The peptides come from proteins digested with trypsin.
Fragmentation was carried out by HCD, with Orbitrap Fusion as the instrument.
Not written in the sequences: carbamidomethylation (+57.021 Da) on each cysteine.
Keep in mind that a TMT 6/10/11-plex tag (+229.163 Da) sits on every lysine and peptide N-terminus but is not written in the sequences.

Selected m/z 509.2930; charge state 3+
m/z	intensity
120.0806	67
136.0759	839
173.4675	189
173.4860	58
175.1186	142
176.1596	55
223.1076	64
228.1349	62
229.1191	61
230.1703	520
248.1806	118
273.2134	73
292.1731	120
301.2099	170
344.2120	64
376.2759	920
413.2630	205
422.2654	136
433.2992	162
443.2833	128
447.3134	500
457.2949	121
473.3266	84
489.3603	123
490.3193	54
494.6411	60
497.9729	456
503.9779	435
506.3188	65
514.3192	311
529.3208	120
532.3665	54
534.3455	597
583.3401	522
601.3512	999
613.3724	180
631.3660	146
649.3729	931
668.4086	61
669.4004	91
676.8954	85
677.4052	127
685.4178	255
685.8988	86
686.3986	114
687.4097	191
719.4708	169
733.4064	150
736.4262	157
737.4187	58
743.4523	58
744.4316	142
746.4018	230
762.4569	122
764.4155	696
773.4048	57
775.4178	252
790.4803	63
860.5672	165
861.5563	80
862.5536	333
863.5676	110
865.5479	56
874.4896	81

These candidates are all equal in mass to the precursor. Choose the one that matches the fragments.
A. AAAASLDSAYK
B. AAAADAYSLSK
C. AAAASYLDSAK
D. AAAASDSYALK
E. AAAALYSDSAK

It is C, AAAASYLDSAK.

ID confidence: 99%
Peak labels:
376.2759 y1
447.3134 y2
534.3455 y3
649.3729 y4
762.4569 y5
301.2099 b1
443.2833 b3
514.3192 b4
601.3512 b5
764.4155 b6
631.3660 y4-H2O
583.3401 b5-H2O
746.4018 b6-H2O
273.2134 a1
229.1191 internal-LD
136.0759 imm Y
230.1703 intact tag